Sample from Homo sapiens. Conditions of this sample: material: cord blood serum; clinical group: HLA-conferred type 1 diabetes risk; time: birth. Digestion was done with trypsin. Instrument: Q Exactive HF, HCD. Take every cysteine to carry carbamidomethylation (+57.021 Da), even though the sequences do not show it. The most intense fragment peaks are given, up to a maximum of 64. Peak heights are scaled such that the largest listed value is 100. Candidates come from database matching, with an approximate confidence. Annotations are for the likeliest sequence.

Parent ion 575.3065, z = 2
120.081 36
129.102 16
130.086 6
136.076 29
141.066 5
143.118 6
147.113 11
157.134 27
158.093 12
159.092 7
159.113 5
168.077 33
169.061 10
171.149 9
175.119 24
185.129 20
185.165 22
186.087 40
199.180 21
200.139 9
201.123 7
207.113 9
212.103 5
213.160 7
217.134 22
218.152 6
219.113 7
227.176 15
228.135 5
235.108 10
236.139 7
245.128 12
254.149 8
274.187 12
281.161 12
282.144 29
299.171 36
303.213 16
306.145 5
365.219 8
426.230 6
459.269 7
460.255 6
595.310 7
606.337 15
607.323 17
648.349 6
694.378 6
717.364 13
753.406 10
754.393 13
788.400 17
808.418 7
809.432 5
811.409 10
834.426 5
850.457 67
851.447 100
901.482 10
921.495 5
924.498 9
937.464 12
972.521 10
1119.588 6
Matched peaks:
175.119 y1
274.187 y2
460.255 y4
607.323 y5
754.393 y6
851.447 y7
426.230 y7++
186.087 b2
299.171 b3
834.426 y7-NH3
168.077 b2-H2O
169.061 b2-NH3
281.161 b3-H2O
282.144 b3-NH3
158.093 a2
217.134 internal-PF-CO
245.128 internal-PF
120.081 imm. F
Best hit: QGIPFFGQ[+0.9840]VR (strong)
Mods: deamidation on Q8
Monoisotopic mass: 1148.5978 Da
Precursor mass error: +0.5 ppm
Backbone bonds with an ion: 7 of 9
From protein: Alpha-2-macroglobulin (A2M, P01023)
Location: 361-370
Taxon: Homo sapiens
Neutral mass: 1148.598 Da
Residues the ladder does not order: Q1-G2, G7-Q8